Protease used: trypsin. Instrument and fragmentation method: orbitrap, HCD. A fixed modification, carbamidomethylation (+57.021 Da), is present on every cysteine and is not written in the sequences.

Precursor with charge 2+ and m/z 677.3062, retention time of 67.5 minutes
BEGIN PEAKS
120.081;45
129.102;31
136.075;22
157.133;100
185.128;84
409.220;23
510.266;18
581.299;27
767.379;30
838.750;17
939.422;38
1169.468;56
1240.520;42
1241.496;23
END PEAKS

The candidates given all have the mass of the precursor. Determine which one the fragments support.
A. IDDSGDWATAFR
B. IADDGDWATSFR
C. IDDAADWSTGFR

Option B: IADDGDWATSFR.

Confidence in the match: high, 99%
Peaks accounted for: a2 157.13, b2 185.13, y10 1169.47, imm. F 120.08, y11 1240.52, y8 939.42, y6 767.38, y5 581.30, y3 409.22, y4 510.27